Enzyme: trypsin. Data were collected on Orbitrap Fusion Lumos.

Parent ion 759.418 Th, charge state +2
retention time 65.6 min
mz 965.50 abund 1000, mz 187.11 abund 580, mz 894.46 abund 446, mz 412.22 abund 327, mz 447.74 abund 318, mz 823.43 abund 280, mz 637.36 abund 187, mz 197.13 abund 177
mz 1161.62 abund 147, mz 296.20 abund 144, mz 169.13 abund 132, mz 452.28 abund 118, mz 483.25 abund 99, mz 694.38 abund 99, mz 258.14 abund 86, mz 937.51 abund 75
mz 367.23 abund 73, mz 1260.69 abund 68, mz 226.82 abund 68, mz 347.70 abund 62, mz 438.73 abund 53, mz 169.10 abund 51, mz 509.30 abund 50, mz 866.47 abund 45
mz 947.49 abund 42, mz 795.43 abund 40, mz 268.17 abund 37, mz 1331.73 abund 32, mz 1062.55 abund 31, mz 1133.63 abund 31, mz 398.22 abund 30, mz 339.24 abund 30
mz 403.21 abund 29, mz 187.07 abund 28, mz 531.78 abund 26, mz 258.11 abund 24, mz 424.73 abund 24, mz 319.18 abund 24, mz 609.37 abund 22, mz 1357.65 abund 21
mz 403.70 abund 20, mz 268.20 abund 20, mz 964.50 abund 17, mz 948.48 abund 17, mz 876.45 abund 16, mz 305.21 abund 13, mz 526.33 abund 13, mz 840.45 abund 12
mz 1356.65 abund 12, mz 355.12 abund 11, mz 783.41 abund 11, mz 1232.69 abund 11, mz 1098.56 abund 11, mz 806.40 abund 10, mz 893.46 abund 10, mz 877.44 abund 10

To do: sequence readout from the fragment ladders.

The precursor is at m/z 759.418, its charge is 2+, and its neutral mass is 1516.821 Da.

The b ladder begins at 1.007 (a proton) and is read from the N-terminus:
b1 452.28: +451.27 = F with the terminal +304.21
b2 509.30: +57.02 = G
b3 637.36: +128.06 = Q
b4 694.38: +57.02 = G
b5 823.43: +129.05 = E
b6 894.46: +71.03 = A
b7 965.50: +71.04 = A
b8 1062.55: +97.05 = P
b9 1161.62: +99.07 = V
b10 1260.69: +99.07 = V
b11 1331.73: +71.04 = A
Last b -> MH+ - H2O (whole peptide): 168.09 = a gap that could be A + P

Together the steps give [TMTpro]-FGQGEAAPVVA[gap 168.09], with each open stretch written as its mass.

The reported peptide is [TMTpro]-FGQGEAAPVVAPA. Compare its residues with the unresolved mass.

168.09 = PA (calculated 168.090)
Its calculated mass is 1516.821 Da, and the precursor gives 1516.821.

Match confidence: 99%
Marked peaks: 169.10 y_2-H2O, 169.13 internal PV-CO, 187.07 internal GE, 187.11 y_2, 197.13 internal PV, 258.11 internal GEA, 258.14 y_3, 268.17 internal APV, 296.20 internal PVV, 305.21 cleaved tag, 367.23 internal APVV, 452.28 b_1, 509.30 b_2, 609.37 a_3, 637.36 b_3, 694.38 b_4, 795.43 a_5, 806.40 b_5-NH3, 823.43 b_5, 866.47 a_6, 876.45 b_6-H2O, 877.44 b_6-NH3, 894.46 b_6, 937.51 a_7, 947.49 b_7-H2O, 948.48 b_7-NH3, 965.50 b_7, 1062.55 b_8, 1133.63 a_9, 1161.62 b_9, 1232.69 a_10, 1260.69 b_10, 1331.73 b_11